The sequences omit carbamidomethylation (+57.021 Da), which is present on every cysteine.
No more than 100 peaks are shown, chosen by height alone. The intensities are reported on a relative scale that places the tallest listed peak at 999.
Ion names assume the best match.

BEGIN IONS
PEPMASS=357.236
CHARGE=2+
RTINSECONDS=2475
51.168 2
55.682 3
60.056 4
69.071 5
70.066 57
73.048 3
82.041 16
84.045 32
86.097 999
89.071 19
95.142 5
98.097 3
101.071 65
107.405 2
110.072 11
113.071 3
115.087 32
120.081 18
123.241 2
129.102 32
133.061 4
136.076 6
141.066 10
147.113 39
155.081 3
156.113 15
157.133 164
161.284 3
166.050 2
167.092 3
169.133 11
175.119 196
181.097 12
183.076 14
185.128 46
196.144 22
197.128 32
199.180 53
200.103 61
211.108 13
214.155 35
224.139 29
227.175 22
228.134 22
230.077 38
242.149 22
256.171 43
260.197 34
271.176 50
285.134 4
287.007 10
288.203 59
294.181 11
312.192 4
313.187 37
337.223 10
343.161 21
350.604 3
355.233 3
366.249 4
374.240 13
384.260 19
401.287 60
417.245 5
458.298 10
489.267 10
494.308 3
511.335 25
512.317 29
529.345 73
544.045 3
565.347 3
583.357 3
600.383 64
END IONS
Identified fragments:
y1 +R: 175.119
y2 +I: 288.203
y3 +I: 401.287
y5 +AG: 529.345
y6 +A: 600.383
b2 +IA: 185.128
b4 +AG: 313.187
y2-NH3: 271.176
y3-NH3: 384.260
y5-NH3: 512.317
y6-NH3: 583.357
a2: 157.133
internal II-CO: 199.180
internal AAG: 200.103
internal II: 227.175
internal AGI: 242.149
internal AGII: 355.233
immonium L/I: 86.097
ID: IAAGIIR (confidence 0.95)
Modifications: none; Monoisotopic mass: 712.4596 Da; Share of listed intensity explained: 70%; Backbone bonds with an ion: 5 of 6; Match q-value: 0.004; Source protein: Heat shock protein STI1 (STI1, P15705); Observed mass: 712.457 Da; Termini: one end was not made by the enzyme

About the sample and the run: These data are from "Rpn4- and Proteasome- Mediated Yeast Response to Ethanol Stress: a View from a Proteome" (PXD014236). The sample is from Saccharomyces cerevisiae. Recorded for this sample: medium: YPD. Cleaved with trypsin. The mass spectrometer used for acquisition was Q Exactive HF.